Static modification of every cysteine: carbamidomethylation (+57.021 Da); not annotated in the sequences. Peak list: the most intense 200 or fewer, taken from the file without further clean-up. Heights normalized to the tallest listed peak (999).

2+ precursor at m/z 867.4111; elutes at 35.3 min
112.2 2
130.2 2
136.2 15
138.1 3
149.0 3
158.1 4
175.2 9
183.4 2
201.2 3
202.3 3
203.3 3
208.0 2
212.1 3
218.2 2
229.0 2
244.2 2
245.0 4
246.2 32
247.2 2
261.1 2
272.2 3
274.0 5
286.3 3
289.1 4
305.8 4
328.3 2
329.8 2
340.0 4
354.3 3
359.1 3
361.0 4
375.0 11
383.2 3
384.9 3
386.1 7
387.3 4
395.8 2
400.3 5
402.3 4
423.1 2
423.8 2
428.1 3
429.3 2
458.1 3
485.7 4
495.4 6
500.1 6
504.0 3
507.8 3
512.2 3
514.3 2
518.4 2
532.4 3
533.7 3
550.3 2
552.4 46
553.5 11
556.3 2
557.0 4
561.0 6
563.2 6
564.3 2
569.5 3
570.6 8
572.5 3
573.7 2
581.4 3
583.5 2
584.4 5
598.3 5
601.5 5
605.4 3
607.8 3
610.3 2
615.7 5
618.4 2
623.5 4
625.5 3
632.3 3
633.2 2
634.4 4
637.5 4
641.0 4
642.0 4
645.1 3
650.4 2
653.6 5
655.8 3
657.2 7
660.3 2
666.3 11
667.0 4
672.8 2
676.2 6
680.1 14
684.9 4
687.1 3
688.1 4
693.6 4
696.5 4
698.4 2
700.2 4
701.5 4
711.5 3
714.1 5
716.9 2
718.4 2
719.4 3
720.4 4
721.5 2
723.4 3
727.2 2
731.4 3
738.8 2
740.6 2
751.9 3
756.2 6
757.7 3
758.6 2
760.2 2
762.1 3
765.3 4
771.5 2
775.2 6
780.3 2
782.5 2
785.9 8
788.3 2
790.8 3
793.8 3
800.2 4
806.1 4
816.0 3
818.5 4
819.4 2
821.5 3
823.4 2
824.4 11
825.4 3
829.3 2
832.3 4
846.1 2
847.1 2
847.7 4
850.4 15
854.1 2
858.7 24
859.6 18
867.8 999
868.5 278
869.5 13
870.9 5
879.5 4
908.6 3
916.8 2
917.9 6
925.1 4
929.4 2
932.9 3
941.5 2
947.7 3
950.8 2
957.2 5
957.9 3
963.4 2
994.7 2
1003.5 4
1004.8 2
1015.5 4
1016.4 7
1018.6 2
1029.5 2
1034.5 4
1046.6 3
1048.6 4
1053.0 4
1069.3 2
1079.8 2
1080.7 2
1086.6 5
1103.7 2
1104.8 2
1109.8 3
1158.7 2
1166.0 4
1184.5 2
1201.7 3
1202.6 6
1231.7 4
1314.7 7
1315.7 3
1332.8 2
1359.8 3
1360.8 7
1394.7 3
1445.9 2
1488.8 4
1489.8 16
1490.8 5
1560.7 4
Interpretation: MAAELDREVSQEEAR
P(correct): 0.99
Elemental formula: C69H116N22O28S
Calculated mass: 1732.8050 Da
Precursor error: +1.5 ppm
Cleavages seen: 9 of 14
Protein match: Flagellar FliJ protein (fliJ, A0A1S1P7F6)
Residues: 35-49
Organism: Methylorubrum extorquens
Residues whose order the peaks leave open: M1-A3, L5-D6, R7-E8, Q11-E12
Assigned peaks: 175.2 = y1, 274.0 = b3, 552.4 = y9^2, 632.3 = y5, 666.3 = y11^2, 719.4 = y6, 818.5 = y7, 819.4 = y7 isotope, 858.7 = p-18^2, 1015.5 = b9, 1086.6 = y9-17, 1314.7 = y11-17, 1315.7 = y11-17 isotope, 1359.8 = b12, 1488.8 = b13

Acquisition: Source species: Methylorubrum extorquens PA1. The study examines how rare-earth elements such as La3+ regulate methanol dehydrogenases and other proteins in the phyllosphere bacterium Methylobacterium extorquens PA1. Proteomes of bacteria recovered from Arabidopsis thaliana leaves (in planta) were compared with those of bacteria grown on plates, and La3+-regulated proteins were identified in defined media. The peptides come from proteins digested with trypsin. Fragmentation was carried out by HCD, with Orbitrap Fusion as the instrument. MS2 resolution: low (0.5 m/z tolerance).